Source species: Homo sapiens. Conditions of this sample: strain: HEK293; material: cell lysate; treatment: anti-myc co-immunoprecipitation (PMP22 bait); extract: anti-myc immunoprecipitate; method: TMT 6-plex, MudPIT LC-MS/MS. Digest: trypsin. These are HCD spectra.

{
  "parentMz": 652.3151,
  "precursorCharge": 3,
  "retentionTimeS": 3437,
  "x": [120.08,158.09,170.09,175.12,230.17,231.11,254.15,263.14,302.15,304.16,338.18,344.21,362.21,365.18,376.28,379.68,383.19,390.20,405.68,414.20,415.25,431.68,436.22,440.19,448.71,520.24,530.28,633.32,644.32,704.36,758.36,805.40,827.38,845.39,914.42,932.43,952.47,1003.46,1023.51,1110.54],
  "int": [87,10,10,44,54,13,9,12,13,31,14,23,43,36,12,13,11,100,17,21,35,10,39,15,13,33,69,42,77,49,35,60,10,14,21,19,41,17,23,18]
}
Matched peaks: 175.12 = y1, 304.16 = y2, 520.24 = y4, 633.32 = y5, 704.36 = y6, 805.40 = y7, 952.47 = y8, 1023.51 = y9, 1110.54 = y10, 344.21 = b1, 415.25 = b2, 530.28 = b3, 644.32 = b4, 758.36 = b5, 845.39 = b6, 932.43 = b7, 1003.46 = b8, 158.09 = y1-17, 827.38 = b6-18, 914.42 = b7-18, 120.08 = F immonium, 230.17 = cleaved tag
Best hit: (tmt)-NADNNSSAFTALSEER 0.99
Precursor error: +0.2 ppm
Bond coverage: 14 of 15
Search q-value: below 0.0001
Protein match: Golgin subfamily B member 1 (GOLGB1, Q14789)
Residues whose order the peaks leave open: S13-E14